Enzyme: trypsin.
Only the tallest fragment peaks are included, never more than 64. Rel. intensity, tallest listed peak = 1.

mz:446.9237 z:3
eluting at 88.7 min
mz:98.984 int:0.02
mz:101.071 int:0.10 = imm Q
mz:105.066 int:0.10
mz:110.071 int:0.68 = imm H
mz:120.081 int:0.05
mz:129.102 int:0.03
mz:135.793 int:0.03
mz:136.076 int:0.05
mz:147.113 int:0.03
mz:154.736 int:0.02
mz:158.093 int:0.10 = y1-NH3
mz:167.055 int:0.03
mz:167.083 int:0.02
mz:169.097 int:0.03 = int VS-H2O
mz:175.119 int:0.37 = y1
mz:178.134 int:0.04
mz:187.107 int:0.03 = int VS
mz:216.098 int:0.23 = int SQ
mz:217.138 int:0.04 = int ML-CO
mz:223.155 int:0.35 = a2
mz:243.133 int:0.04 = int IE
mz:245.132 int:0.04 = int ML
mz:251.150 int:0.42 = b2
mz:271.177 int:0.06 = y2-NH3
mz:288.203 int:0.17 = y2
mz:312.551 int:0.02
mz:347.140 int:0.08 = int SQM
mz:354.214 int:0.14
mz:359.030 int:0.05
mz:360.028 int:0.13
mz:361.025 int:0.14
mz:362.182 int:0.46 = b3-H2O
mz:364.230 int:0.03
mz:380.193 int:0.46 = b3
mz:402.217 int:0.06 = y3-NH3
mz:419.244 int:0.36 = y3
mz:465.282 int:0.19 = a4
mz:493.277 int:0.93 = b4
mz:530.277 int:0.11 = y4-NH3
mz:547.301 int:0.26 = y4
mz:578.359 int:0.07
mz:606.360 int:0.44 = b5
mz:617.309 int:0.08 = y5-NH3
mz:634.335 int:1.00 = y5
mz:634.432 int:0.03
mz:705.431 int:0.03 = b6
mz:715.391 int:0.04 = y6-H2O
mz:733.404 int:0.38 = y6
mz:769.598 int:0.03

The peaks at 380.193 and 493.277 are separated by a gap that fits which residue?
Here the gap is 113.084, a match for leucine or isoleucine (L/I) with its residue mass of 113.084.

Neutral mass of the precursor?
The neutral mass is 1337.749 Da, from (m/z − 1.00728) × 3.

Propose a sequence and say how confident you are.
HIEIIVSQMLR (prob. 99%)